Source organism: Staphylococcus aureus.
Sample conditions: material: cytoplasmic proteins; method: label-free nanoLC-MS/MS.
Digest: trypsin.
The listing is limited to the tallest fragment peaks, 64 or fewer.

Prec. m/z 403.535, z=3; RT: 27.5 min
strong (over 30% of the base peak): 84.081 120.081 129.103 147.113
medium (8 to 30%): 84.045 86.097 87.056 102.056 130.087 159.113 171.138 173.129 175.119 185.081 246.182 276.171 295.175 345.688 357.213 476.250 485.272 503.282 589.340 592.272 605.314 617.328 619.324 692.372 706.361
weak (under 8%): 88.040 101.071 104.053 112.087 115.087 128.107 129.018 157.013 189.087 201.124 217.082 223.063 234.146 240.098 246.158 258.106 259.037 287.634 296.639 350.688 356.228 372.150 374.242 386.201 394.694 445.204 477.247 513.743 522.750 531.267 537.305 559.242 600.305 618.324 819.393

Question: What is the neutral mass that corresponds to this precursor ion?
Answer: Subtract 1.00728 from the m/z and multiply the result by 3: 1207.583 Da.

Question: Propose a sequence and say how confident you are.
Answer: FKNSDNEQVK, very high, 99%

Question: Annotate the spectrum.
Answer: imm F at 120.081, y1-H2O at 129.103, imm K-NH3 at 84.081, y1 at 147.113, y1-NH3 at 130.087, y3-NH3 at 357.213, y2 at 246.182, y5 at 617.328, imm E-H2O at 84.045, imm E at 102.056, imm N at 87.056, b2 at 276.171, y4-H2O at 485.272, y4 at 503.282, b5 at 592.272, y9++ at 531.267, y3-H2O at 356.228, y3 at 374.242, b5++ at 296.639, imm D at 88.040, imm Q at 101.071, b4 at 477.247, b9-H2O++ at 522.750, internal NEQ at 372.150, internal KNSD at 445.204, b5-H2O++ at 287.634, y5-NH3 at 600.305, y7 at 819.393

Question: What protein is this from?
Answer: Uncharacterized protein (ACR79_01410, X5E0H3), residues 14 to 23 (not unique: other genes encoding it, 3).

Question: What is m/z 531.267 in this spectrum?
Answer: The m/z 531.267 peak is y9++, meaning the last 9 residues (KNSDNEQVK), charge 2+.